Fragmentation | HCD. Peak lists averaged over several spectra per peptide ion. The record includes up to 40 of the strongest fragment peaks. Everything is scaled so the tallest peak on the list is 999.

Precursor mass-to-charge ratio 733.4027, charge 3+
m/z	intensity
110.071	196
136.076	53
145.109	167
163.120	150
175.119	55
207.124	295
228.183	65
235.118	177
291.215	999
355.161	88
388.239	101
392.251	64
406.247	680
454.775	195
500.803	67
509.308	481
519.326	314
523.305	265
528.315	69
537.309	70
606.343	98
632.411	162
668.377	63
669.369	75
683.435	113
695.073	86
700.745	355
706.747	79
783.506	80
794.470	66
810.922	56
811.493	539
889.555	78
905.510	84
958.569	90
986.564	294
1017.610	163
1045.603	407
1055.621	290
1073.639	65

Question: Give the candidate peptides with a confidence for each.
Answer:
  [+144.1021]-SRPVVQPHPS[+79.9663]GSLIIDK[+144.1021]: 0.98

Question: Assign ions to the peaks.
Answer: 110.071 immonium H, 145.109 cleaved tag, 207.124 int PH-CO, 235.118 int PH, 291.215 y1, 388.239 b2, 406.247 y2, 454.775 b7^2, 519.326 y3, 523.305 b8^2, 528.315 y9-H3PO4^2, 606.343 b10-H3PO4^2, 632.411 y4, 683.435 b5, 700.745 prec-H3PO4^3, 783.506 a6, 794.470 b6-NH3, 811.493 b6, 889.555 y7, 905.510 b16-H3PO4^2, 958.569 y8-H3PO4, 1017.610 a8, 1045.603 b8, 1055.621 y9-H3PO4